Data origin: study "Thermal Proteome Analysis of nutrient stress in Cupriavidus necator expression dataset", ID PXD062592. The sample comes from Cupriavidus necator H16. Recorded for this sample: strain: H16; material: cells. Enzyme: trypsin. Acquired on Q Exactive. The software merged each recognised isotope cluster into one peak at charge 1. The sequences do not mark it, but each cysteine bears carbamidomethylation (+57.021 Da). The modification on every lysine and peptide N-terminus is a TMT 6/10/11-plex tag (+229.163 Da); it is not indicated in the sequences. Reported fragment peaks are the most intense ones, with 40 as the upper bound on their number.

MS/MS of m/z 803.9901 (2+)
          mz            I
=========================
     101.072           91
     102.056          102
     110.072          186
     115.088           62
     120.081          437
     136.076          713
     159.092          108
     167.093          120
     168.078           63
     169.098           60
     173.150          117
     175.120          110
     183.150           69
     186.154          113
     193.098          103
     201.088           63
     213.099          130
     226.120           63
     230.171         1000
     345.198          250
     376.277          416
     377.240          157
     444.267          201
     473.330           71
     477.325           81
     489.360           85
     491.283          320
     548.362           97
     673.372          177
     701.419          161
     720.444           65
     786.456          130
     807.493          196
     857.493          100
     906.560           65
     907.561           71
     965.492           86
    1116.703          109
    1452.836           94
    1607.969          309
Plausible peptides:
  FNPIVGNFLK (99%)
Mods: only the fixed ones
Intensity explained: 43%
Cleavages seen: 6 of 9
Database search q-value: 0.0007
Source protein: N-acetyl-gamma-glutamyl-phosphate reductase (argC1, Q0KF49)
Location: 197-206
Termini: one end was not made by the enzyme
Peaks accounted for: [(376.277, "y1"), (489.360, "y2"), (807.493, "y5"), (906.560, "y6"), (1116.703, "y8"), (377.240, "b1"), (491.283, "b2"), (701.419, "b4"), (120.081, "Imm-F"), (230.171, "whole tag"), (907.561, "y6 13C")]